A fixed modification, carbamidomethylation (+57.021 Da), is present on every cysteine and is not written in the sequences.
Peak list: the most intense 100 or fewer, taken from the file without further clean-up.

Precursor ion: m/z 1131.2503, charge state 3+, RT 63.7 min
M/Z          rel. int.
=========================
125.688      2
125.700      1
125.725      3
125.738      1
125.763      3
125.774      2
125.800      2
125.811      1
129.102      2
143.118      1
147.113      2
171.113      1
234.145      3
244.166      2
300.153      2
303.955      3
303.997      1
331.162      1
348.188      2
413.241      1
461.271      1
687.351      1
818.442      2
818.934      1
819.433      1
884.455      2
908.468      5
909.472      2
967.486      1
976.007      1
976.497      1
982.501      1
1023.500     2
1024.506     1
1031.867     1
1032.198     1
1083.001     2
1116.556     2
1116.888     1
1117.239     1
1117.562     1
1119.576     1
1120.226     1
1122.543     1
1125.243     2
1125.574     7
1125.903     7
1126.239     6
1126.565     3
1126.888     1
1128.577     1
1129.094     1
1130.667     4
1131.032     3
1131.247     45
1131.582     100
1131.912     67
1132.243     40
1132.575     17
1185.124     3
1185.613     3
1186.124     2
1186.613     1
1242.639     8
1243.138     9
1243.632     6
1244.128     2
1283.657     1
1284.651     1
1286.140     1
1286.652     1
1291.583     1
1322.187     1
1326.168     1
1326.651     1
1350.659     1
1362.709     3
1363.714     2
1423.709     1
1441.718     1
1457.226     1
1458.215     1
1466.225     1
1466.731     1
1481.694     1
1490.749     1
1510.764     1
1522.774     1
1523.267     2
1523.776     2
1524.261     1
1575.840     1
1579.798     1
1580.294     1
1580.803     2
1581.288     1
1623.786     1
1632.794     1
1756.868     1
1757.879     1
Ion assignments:
y1 +K 147.113
y2 +S 234.145
y3 +N 348.188
y4 +L 461.271
y9 908.468
y10 +N[+0.9840] 1023.500
y15^2 818.442
y18^2 +LSD 976.007
b2 +GI 171.113
b3 +E 300.153
b4 +I 413.241
b10 1116.556
b13 +PVE 1441.718
b16 +LSD 1756.868
b20^2 1128.577
b21^2 +L 1185.124
b22^2 +N[+0.9840] 1242.639
b23^2 +S 1286.140
b27^2 1466.225
b28^2 +L 1522.774
b29^2 +N 1579.798
y1-H2O 129.102
y3-NH3 331.162
y18-NH3^2 967.486
b13-H2O 1423.709
b27-H2O^2 1457.226
a2 143.118
p-H2O^3 1125.243
p-NH3^3 1125.574
p^3 1131.247
y9 13C 909.472
y10 13C 1024.506
b10 13C 1117.562
p-NH3^3 13C 1125.903
p-NH3^3 13C2 1126.239
p-NH3^3 13C3 1126.565
p^3 13C 1131.582
p^3 13C2 1131.912
p^3 13C3 1132.243
b22^2 13C 1243.138
b22^2 13C2 1243.632
b22^2 13C3 1244.128
b23^2 13C 1286.652
b27^2 13C 1466.731
b28^2 13C 1523.267
b28^2 13C2 1523.776
b29^2 13C 1580.294
b29^2 13C2 1580.803
b16 13C 1757.879
Peptide: GIEILTDMSRPVELSDRETLLN[+0.9840]SATTSLNSK
Estimated probability: 99%
Lower-ranked matches: n/a
Modifications: deamidation on N22; Formula: C142H243N39O54S; Error: +3.0 ppm; Matched intensity: 81%; Species: Homo sapiens

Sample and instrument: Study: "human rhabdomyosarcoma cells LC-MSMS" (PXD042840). The sample was prepared from Homo sapiens. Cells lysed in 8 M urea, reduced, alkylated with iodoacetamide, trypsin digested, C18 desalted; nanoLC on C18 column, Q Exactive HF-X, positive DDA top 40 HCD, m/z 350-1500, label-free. Conditions of this sample: strain: RD cell line; EV-A71 strain H; material: cells; medium: DMEM with 2% FBS; treatment: EV-A71 infection + vehicle (PBS); dose: MOI 0.01; time: 24 h. Protease: trypsin. Which fragmentation method? HCD.